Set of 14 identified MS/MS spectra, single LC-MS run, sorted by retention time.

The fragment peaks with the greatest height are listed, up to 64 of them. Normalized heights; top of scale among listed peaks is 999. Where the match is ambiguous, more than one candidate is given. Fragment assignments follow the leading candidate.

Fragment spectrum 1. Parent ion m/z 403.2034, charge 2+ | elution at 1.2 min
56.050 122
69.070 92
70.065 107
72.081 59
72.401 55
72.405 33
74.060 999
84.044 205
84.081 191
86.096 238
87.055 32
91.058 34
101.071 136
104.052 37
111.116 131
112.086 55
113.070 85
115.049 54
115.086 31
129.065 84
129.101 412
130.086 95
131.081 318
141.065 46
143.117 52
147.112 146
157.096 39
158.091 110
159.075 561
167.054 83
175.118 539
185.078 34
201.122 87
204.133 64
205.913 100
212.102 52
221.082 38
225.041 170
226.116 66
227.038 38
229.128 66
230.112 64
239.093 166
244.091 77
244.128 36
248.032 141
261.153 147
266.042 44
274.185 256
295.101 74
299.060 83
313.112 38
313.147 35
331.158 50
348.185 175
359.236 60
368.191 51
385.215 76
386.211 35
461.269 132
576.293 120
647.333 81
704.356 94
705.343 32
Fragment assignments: y1 at 147.112, y2 at 261.153, y3 at 348.185, y4 at 461.269, y5 at 576.293, y6 at 647.333, y7 at 704.356, b2 at 159.075, b3 at 230.112, y1-18 at 129.101, y1-17 at 130.086, y2-17 at 244.128, y3-17 at 331.158, b2-18 at 141.065, b3-18 at 212.102, a1 at 74.060, a2 at 131.081, internal GA-28 at 101.071, internal GA at 129.065, internal LS at 201.122, internal GAD at 244.091, immonium K-17 at 84.081, immonium L/I at 86.096, immonium N at 87.055
Peptide: TGADLSNK
Conf.: 0.99
Lower-ranked matches: n/a
Error: -6.8 ppm; Bond coverage: 7 of 7

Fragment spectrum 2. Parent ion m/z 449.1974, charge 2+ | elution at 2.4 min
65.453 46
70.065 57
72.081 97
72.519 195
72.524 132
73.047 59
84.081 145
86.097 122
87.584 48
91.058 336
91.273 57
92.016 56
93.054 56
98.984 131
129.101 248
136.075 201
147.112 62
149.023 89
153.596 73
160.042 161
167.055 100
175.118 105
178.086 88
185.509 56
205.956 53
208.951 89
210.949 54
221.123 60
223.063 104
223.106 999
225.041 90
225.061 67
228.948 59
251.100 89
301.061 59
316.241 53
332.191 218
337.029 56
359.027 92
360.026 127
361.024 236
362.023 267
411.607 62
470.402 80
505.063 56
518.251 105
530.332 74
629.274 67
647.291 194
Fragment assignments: y1 at 147.112, y3 at 332.191, y5 at 518.251, y6 at 647.291, b2 at 251.100, y1-18 at 129.101, y6-18 at 629.274, a2 at 223.106, immonium K-17 at 84.081, immonium Y at 136.075
Peptide: SYEADGQK
Conf.: 0.95
Lower-ranked matches: n/a
Error: -8.2 ppm; Bond coverage: 4 of 7

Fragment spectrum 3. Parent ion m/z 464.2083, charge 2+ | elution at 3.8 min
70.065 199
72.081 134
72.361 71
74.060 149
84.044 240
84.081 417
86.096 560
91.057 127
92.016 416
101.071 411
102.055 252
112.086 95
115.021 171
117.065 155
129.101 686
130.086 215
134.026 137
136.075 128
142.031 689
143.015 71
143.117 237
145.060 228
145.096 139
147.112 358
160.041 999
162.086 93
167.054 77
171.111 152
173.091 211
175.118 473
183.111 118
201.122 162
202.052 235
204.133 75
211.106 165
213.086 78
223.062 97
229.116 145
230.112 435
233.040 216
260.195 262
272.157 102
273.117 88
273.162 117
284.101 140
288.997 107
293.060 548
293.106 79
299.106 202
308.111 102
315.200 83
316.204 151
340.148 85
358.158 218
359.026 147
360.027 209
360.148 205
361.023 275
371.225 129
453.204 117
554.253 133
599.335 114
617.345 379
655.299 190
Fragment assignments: y1 at 175.118, y3 at 453.204, y4 at 554.253, y5 at 655.299, b2 at 145.060, b3 at 273.117, a2 at 117.065, immonium T at 74.060, immonium Q-17 at 84.044, immonium Q at 101.071, immonium R-17 at 112.086, immonium Y at 136.075
Peptide: SGQTTYDR
Conf.: 0.90
Lower-ranked matches: n/a
Error: -7.9 ppm; Bond coverage: 5 of 7

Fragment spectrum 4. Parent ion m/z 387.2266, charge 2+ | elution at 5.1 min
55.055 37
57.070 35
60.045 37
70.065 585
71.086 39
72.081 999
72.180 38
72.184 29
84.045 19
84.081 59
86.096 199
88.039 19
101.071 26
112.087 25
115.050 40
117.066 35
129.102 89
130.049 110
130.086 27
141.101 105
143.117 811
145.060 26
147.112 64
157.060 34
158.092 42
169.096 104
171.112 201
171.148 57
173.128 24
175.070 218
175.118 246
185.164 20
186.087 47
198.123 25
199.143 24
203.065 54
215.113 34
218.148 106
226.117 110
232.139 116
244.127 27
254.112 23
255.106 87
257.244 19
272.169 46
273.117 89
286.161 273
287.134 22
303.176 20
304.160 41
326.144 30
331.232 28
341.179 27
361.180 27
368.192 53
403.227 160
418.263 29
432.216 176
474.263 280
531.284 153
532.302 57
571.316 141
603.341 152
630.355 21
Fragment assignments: y1 at 147.112, y2 at 218.148, y3 at 331.232, y4 at 418.263, y5 at 532.302, y6 at 603.341, b2 at 171.112, y1-18 at 129.102, y1-17 at 130.086, a2 at 143.117, internal ANS-18 at 255.106, internal ANS at 273.117, immonium S at 60.045, immonium V at 72.081, immonium K-17 at 84.081, immonium L/I at 86.096
Peptide: AVANSIAK
Conf.: 0.99
Lower-ranked matches: n/a
Error: -7.3 ppm; Bond coverage: 6 of 7

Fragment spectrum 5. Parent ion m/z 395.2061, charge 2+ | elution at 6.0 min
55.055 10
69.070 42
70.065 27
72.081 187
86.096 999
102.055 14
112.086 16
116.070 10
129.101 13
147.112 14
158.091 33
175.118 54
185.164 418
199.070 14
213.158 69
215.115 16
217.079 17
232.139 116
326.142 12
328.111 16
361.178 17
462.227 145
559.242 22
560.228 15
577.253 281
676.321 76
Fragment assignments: y1 at 175.118, y2 at 232.139, y3 at 361.178, y4 at 462.227, y5 at 577.253, y6 at 676.321, b2 at 213.158, y1-17 at 158.091, y2-17 at 215.115, y5-18 at 559.242, y5-17 at 560.228, a2 at 185.164, internal DT-18 at 199.070, internal DT at 217.079, immonium V at 72.081, immonium L/I at 86.096, immonium E at 102.055, immonium R-17 at 112.086
Peptide: IVDTEGR
Conf.: 0.99
Lower-ranked matches: n/a
Error: -6.6 ppm; Bond coverage: 6 of 6

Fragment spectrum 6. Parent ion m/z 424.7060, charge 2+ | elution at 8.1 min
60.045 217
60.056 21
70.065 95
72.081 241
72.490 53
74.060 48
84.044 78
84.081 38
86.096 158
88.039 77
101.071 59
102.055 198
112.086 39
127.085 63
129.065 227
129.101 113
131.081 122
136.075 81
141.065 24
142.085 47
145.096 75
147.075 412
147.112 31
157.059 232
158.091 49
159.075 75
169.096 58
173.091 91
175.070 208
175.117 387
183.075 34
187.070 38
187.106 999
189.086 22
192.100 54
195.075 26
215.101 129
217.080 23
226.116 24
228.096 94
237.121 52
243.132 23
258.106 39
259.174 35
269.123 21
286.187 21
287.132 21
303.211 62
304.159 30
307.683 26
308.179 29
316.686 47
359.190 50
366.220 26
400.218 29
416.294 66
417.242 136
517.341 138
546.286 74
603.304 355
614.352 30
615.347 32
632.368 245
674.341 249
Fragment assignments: y1 at 175.117, y2 at 304.159, y3 at 417.242, y4 at 546.286, y5 at 603.304, y6 at 674.341, b2 at 175.070, y1-17 at 158.091, y2-17 at 287.132, y3-17 at 400.218, b2-18 at 157.059, b3-18 at 228.096, a1 at 60.045, a2 at 147.075, internal AGE at 258.106, immonium E-18 at 84.044, immonium L/I at 86.096, immonium E at 102.055, immonium R-17 at 112.086
Peptide: SSAGELER
Conf.: 0.99
Lower-ranked matches: n/a
Error: -7.2 ppm; Bond coverage: 6 of 7

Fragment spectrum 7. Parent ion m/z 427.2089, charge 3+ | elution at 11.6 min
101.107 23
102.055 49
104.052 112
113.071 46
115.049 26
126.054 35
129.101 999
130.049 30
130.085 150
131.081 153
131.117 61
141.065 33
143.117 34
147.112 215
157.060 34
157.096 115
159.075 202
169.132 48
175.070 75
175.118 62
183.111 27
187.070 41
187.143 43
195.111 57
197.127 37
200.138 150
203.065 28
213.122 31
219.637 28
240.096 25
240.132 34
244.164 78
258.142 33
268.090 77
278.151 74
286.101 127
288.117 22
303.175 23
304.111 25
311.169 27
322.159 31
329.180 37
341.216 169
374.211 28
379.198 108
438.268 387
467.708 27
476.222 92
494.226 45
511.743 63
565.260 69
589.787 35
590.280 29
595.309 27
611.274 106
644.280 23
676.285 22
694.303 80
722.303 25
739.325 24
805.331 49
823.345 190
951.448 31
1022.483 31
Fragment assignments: y1 at 147.112, y2 at 278.151, y3 at 379.198, y4 at 494.226, y5 at 565.260, y6 at 694.303, y7 at 823.345, y8 at 951.448, y8^2+ at 476.222, y9 at 1022.483, y9^2+ at 511.743, y11^2+ at 589.787, b2 at 159.075, b3 at 258.142, b4 at 329.180, y1-18 at 129.101, y1-17 at 130.085, y6-18 at 676.285, y7-18 at 805.331, y8-17^2+ at 467.708, b2-18 at 141.065, b3-18 at 240.132, b4-18 at 311.169, a2 at 131.081, internal ADT at 288.117, immonium K at 101.107, immonium E at 102.055, immonium M at 104.052
Peptide: TGVAKEEADTMK
Conf.: 0.99
Lower-ranked matches: n/a
Error: -6.0 ppm; Bond coverage: 11 of 11

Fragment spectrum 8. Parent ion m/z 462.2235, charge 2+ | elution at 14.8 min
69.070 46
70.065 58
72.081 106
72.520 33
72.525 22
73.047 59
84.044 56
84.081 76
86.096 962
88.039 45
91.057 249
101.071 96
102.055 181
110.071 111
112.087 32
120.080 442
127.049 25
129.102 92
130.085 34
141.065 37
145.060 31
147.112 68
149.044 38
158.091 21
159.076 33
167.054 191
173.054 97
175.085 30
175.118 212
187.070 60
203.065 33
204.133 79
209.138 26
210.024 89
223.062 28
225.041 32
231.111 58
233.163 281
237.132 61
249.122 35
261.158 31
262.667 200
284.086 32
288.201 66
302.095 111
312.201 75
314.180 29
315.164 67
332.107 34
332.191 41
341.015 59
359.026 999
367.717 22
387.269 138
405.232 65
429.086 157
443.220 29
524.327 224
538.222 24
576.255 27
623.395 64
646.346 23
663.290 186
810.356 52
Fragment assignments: y1 at 147.112, y2 at 204.133, y3 at 332.191, y5 at 576.255, y6 at 663.290, y7 at 810.356, b2 at 261.158, y1-18 at 129.102, y1-17 at 130.085, y3-18 at 314.180, y3-17 at 315.164, y4-18 at 443.220, a2 at 233.163, internal SDE at 332.107, immonium E-18 at 84.044, immonium K-17 at 84.081, immonium L/I at 86.096, immonium D at 88.039, immonium Q at 101.071, immonium E at 102.055, immonium F at 120.080
Peptide: IFSDEQGK
Conf.: 0.99
Lower-ranked matches: n/a
Error: -7.7 ppm; Bond coverage: 6 of 7
Looks chimeric with: DGEVHVIR [z=2] - b2 at 173.054, y1 at 175.118, y2 at 288.201, b3 at 302.095, y3 at 387.269, y4 at 524.327, b5 at 538.222, y5 at 623.395

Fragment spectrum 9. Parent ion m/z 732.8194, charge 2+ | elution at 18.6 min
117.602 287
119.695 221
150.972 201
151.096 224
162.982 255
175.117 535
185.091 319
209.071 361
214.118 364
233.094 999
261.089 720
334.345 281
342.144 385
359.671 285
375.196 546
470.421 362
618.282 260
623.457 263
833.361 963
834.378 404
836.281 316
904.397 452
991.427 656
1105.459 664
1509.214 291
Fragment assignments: y1 at 175.117, y3 at 375.196, y5 at 618.282, y7 at 833.361, y8 at 904.397, y9 at 991.427, y10 at 1105.459, b2 at 261.089, b3-18 at 342.144, a2 at 233.094, internal VN at 214.118
Peptide: EMVNSASQQDAER
Conf.: 0.99
Lower-ranked matches: n/a
Error: -4.7 ppm; Bond coverage: 8 of 12

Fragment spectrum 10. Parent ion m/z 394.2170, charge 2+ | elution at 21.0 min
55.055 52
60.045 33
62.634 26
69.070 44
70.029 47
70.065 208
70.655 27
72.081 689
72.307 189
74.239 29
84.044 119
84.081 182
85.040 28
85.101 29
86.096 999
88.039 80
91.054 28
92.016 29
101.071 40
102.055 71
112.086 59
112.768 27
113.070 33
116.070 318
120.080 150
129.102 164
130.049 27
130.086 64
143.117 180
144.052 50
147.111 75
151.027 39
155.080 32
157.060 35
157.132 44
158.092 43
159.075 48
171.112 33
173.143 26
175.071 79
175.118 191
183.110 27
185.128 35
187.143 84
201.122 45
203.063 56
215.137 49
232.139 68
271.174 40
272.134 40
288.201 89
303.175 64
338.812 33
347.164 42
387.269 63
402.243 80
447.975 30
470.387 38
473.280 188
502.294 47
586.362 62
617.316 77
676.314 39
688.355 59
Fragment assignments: y1 at 175.118, y2 at 288.201, y3 at 387.269, y4 at 502.294, y5 at 617.316, y6 at 688.355, b2 at 171.112, y1-17 at 158.092, y2-17 at 271.174, a2 at 143.117, immonium V at 72.081, immonium L/I at 86.096, immonium D at 88.039, immonium R-17 at 112.086
Peptide: VADDVLR
Conf.: 0.99
Lower-ranked matches: n/a
Error: -5.2 ppm; Bond coverage: 6 of 6

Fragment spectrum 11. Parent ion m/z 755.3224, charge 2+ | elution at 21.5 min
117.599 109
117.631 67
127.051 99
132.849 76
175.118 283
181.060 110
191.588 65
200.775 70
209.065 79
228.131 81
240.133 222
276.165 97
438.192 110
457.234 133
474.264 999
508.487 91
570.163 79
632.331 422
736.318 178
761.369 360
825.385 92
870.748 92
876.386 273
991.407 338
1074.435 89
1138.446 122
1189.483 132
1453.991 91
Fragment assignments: y1 at 175.118, y2 at 276.165, y4 at 474.264, y6 at 632.331, y7 at 761.369, y4-17 at 457.234, b2-18 at 127.051, b3-18 at 240.133, internal LN at 228.131
Peptide: GSLNM(+15.99)DDEGTPTTR
Conf.: 0.90
Lower-ranked matches: n/a
Error: -7.3 ppm; Bond coverage: 5 of 13

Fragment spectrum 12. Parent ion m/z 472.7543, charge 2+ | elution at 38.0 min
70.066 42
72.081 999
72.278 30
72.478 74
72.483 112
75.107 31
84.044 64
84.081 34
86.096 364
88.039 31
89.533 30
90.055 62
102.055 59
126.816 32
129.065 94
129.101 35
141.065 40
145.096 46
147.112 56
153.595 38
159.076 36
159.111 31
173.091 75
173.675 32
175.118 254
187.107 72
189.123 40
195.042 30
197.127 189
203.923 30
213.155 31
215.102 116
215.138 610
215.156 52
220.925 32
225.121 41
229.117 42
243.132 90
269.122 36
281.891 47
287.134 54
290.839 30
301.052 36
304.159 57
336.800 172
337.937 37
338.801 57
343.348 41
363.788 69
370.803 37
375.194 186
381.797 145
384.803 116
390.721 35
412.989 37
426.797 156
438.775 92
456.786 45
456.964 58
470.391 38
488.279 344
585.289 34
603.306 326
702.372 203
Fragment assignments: y1 at 175.118, y2 at 304.159, y3 at 375.194, y4 at 488.279, y5 at 603.306, y6 at 702.372, b2 at 243.132, y2-17 at 287.134, y5-18 at 585.289, b2-18 at 225.121, a1 at 102.055, a2 at 215.138, internal VD-28 at 187.107, internal VD at 215.102, internal DL at 229.117, immonium V at 72.081, immonium E-18 at 84.044, immonium L/I at 86.096, immonium D at 88.039
Peptide: EIVDLAER
Conf.: 0.99
Lower-ranked matches: n/a
Error: -3.6 ppm; Bond coverage: 6 of 7

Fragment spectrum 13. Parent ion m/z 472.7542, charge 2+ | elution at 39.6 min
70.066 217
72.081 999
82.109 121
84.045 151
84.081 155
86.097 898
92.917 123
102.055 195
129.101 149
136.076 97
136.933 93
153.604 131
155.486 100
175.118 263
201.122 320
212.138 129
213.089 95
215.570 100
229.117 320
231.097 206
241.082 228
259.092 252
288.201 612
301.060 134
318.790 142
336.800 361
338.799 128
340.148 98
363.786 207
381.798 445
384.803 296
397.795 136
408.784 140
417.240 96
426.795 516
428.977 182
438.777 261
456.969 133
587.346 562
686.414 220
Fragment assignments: y1 at 175.118, y2 at 288.201, y3 at 417.240, y5 at 587.346, y6 at 686.414, b2 at 259.092, b2-18 at 241.082, b3-18 at 340.148, a1 at 102.055, a2 at 231.097, internal EV-28 at 201.122, internal EV at 229.117, immonium V at 72.081, immonium E-18 at 84.045, immonium L/I at 86.097
Peptide: EEVLGELR
Conf.: 0.99
Lower-ranked matches: n/a
Error: -3.8 ppm; Bond coverage: 5 of 7

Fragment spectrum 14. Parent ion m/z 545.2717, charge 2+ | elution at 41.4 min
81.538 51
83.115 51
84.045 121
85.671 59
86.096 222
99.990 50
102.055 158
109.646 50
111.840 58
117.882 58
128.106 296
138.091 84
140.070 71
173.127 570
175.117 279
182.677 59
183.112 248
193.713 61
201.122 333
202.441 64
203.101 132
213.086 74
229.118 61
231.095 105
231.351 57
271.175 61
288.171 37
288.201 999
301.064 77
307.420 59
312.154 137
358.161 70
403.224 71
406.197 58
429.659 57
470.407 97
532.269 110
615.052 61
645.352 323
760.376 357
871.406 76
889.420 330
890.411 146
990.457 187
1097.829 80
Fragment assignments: y1 at 175.117, y2 at 288.201, y3 at 403.224, y4 at 532.269, y5 at 645.352, y6 at 760.376, y7 at 889.420, y8 at 990.457, b2 at 201.122, y2-17 at 271.175, y7-18 at 871.406, b2-18 at 183.112, b3-18 at 312.154, a2 at 173.127, internal TE-28 at 203.101, internal TE-18 at 213.086, internal DI at 229.118, internal TE at 231.095, immonium E-18 at 84.045, immonium L/I at 86.096, immonium E at 102.055
Peptide: VTEDIEDLR
Conf.: 0.99
Lower-ranked matches: n/a
Error: -5.6 ppm; Bond coverage: 8 of 8

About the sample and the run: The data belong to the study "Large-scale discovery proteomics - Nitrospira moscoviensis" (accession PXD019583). The sample material stems from Nitrospira moscoviensis. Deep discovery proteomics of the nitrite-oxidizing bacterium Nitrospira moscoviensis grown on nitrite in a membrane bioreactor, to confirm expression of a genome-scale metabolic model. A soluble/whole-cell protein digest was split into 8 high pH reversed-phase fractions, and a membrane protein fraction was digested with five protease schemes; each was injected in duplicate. The sample: run type: fraction series; strain: M-1; genome: NZ_CP011801.1; material: cells; medium: NOB mineral salts medium with nitrite; setting: membrane bioreactor, steady state; extract: soluble protein fraction, high pH reversed-phase fractionated; fraction: high pH fraction 1. Protein cleavage by trypsin. The measurements were made on Q Exactive.